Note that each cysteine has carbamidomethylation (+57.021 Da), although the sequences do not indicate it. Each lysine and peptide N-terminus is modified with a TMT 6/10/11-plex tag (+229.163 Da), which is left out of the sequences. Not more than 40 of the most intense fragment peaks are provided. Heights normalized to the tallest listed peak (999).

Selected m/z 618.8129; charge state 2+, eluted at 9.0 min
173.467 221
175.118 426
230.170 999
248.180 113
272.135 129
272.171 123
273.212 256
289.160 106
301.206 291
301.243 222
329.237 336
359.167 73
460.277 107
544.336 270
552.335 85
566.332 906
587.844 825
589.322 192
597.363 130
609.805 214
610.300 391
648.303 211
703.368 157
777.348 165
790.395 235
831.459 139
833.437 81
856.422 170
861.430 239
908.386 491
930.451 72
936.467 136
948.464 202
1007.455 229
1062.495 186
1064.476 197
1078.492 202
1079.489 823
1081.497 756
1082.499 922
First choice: VMENSASNR
ID confidence: very high
Modifications: only the fixed ones; Formula: C46[13C]4H86N15[15N]O18S; Mass error: -1.5 ppm; Intensity explained: 44%; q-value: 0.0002; Protein's organism: Chaetomium thermophilum; Residues whose order the peaks leave open: none
Explained peaks: 175.118 y1, 289.160 y2, 648.303 y6, 777.348 y7, 908.386 y8, 329.237 b1, 460.277 b2, 589.322 b3, 703.368 b4, 790.395 b5, 861.430 b6, 948.464 b7, 1062.495 b8, 272.135 y2-NH3, 359.167 y3-NH3, 930.451 b7-H2O, 301.243 a1, 833.437 a6, 609.805 precursor-H2O²⁺, 610.300 precursor-NH3²⁺, 230.170 whole tag

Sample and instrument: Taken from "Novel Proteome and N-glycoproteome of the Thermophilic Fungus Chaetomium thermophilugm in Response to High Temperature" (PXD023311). Sample source (organism): Thermochaetoides thermophila. Recorded for this sample: strain: CGMCC 3.17990; material: mycelium; medium: CCM medium; time: 3 days growth; temperature: 30, 50 and 55 °C mixed in one TMT set; fraction: 14. The protein sample was treated with trypsin for digestion. Measured on Q Exactive Plus (HCD).